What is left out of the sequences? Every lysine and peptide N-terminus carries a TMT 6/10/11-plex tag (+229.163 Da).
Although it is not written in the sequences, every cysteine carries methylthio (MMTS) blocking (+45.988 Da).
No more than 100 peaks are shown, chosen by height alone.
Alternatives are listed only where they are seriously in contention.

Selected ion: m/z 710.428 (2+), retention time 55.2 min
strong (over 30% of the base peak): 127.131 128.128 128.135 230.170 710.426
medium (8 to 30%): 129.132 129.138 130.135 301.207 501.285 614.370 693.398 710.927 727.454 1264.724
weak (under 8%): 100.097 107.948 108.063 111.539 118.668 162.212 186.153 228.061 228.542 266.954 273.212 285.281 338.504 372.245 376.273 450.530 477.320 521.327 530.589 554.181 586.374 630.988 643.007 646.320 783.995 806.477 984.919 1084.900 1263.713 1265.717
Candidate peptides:
1. AAELISETK (confidence 0.99)
PTMs: only the fixed ones; Molecular formula: C57[13C]8H112N12[15N]2O20; Intensity explained: 79%; Backbone bonds with an ion: 7 of 8; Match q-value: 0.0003; Protein: Nebulin-related-anchoring protein (NRAP, G1T0G9); Location: 1430-1438; Precursor neutral mass: 1418.841 Da; Order not shown by the fragments: S6-E7
Peaks accounted for: 127.131 = tag reporter | 128.128 = tag reporter | 128.135 = tag reporter | 129.132 = tag reporter | 129.138 = tag reporter | 130.135 = tag reporter | 230.170 = cleaved tag | 273.212 = a1 | 301.207 = b1 | 372.245 = b2 | 376.273 = y1 | 477.320 = y2 | 501.285 = b3 | 586.374 = a4 | 614.370 = b4 | 693.398 = y4 | 710.426 = prec(2+) | 710.927 = prec(2+)+i | 727.454 = b5 | 806.477 = y5

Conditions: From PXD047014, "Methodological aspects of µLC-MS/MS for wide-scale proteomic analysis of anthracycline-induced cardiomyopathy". Sampled organism(s): Oryctolagus cuniculus. Sample conditions: strain: New Zealand White; material: left ventricular myocardium; tmt channels: daunorubicin-treated and saline control, 3 animals each. Proteins were cut into peptides with trypsin. Instrument = Q Exactive; fragmentation = HCD.